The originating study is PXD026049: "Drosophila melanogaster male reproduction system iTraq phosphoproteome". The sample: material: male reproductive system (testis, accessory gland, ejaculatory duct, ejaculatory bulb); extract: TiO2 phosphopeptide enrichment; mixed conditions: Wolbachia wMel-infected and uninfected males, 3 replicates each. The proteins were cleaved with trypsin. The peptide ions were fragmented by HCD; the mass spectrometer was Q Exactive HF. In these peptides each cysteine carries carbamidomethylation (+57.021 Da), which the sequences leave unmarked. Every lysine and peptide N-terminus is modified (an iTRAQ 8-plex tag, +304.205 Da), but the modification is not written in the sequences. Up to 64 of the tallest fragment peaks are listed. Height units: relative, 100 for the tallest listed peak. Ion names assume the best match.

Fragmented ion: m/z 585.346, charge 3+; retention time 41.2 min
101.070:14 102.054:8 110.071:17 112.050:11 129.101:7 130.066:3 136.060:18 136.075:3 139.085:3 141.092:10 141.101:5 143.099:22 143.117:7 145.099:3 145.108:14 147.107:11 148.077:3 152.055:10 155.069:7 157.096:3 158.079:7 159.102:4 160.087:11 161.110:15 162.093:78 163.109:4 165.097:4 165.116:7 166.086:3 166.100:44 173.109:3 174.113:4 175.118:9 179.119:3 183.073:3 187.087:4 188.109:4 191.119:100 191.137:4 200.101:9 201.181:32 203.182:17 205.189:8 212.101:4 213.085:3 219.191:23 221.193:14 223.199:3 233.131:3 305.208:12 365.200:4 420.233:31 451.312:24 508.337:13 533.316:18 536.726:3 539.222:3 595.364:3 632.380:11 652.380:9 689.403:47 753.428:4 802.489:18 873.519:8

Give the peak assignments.
y1 +K (451.312) | y2 +G (508.337) | y3 +S (595.364) | y4 +G (652.380) | y5 +T (753.428) | b1 +D (420.233) | b2 +L (533.316) | b3 +V (632.380) | b4 +G (689.403) | b5 +I (802.489) | b6 +A (873.519) | Q immonium (101.070) | whole tag (305.208)

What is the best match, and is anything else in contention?
#1 DLVGIAQTGSGK, 99%